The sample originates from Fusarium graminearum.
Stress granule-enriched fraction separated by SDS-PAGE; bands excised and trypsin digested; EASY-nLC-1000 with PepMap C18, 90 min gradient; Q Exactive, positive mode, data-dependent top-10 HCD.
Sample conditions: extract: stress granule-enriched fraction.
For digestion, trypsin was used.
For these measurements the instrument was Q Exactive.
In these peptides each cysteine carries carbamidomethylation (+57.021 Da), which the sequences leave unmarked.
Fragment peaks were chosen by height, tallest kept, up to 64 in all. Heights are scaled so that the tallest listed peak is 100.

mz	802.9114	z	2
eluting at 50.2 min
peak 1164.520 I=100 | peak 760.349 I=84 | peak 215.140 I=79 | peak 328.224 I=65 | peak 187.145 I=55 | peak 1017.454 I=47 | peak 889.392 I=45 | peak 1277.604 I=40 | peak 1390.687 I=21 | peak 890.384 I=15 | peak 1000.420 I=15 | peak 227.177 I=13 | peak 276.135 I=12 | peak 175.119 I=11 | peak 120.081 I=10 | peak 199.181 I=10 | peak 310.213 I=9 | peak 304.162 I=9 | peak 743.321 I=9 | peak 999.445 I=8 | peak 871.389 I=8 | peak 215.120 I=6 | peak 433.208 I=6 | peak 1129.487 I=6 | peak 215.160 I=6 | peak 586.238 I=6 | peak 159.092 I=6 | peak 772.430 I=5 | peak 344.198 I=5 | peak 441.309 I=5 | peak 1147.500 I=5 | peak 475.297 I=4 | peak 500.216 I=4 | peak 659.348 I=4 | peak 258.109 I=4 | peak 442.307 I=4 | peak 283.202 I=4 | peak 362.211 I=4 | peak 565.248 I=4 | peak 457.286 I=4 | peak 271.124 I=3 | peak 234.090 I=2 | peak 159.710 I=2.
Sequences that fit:
  TILLFQEPTEEER | 0.99
Elemental formula: C71H113N17O25
Matched intensity: 88%
Bonds covered: 9 of 12
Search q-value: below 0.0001
Protein's organism: Gibberella zeae
Assigned peaks:
120.081  imm(F)
175.119  y1
187.145  a2
199.181  int IL-CO
215.140  b2
227.177  int IL
258.109  int QE
276.135  int FQ
304.162  y2
310.213  b3-H2O
328.224  b3
433.208  y3
441.309  b4
586.238  int PTEEE
743.321  y6-NH3
760.349  y6
871.389  y7-H2O
889.392  y7
999.445  y8-H2O
1000.420  y8-NH3
1017.454  y8
1147.500  y9-NH3
1164.520  y9
1277.604  y10
1390.687  y11